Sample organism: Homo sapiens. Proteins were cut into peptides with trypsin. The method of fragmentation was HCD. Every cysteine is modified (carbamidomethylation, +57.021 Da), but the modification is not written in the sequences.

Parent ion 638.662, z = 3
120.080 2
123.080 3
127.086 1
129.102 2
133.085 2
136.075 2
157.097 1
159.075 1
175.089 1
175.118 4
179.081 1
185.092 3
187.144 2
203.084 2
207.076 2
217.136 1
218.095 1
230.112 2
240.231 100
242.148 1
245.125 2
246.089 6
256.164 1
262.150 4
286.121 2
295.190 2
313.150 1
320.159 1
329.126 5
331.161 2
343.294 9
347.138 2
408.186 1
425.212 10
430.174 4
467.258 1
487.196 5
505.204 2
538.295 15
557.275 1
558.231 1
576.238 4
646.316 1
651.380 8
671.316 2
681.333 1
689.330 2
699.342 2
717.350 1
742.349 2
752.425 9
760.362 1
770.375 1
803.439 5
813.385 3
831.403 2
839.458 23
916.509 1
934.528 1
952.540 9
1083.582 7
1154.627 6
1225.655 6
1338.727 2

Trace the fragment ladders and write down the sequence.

Precursor m/z 638.662 at 3+ works out to 1912.964 Da neutral mass.

The y ions, taken from the C-terminus, build up from water plus a proton (19.018):
y1 175.118: +156.100 = R
y2 262.150: +87.032 = S
y3 425.212: +163.062 = Y
y4 538.295: +113.083 = L/I
y5 651.380: +113.085 = L/I
y6 752.425: +101.045 = T
y7 839.458: +87.033 = S
y8 952.540: +113.082 = L/I
y9 1083.582: +131.042 = M
y10 1154.627: +71.045 = A
y11 1225.655: +71.028 = A
y12 1338.727: +113.072 = L/I
Remainder from the last y ion to MH+: 575.24 = an unassigned stretch

We read the b series from the N-terminus, starting from a proton (1.007):
b2 246.089: +245.082 = possibly M + N (order not shown)
b3 347.138: +101.049 = T
b5 505.204: +158.066 = possibly A + S, or G + T (order not shown)
b6 576.238: +71.034 = A
b7 689.330: +113.092 = L/I
b8 760.362: +71.032 = A
b9 831.403: +71.041 = A

From these steps alone: (245.082 Da)T(158.066 Da)ALAAMLSTLLYSR. Any L could be I.

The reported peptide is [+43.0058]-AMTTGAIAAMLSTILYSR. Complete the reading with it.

- [+43.0058]-AM: calculated 245.083, observed 245.082
- TG: calculated 158.069, observed 158.066
Peptide mass: 1912.975 Da (calculated).

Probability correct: 0.99
Marked peaks: 839.458 (y7); 538.295 (y4); 425.212 (y3); 952.540 (y8); 752.425 (y6); 651.380 (y5); 1083.582 (y9); 1225.655 (y11); 1154.627 (y10); 246.089 (b2); 487.196 (b5-H2O); 329.126 (b3-H2O); 175.118 (y1); 430.174 (b4-H2O); 576.238 (b6); 262.150 (y2); 813.385 (b9-H2O); 331.161 (int. TTGA); 347.138 (b3); 505.204 (b5); 230.112 (int. TGA); 136.075 (imm(Y)); 671.316 (b7-H2O); 245.125 (y2-NH3); 689.330 (b7); 742.349 (b8-H2O); 831.403 (b9); 203.084 (int. AM); 1338.727 (y12); 175.089 (int. AM-CO); 242.148 (int. GAI); 159.075 (int. TG); 218.095 (a2); 760.362 (b8); 256.164 (int. AIA); 408.186 (y3-NH3); 934.528 (y8-H2O); 558.231 (b6-H2O)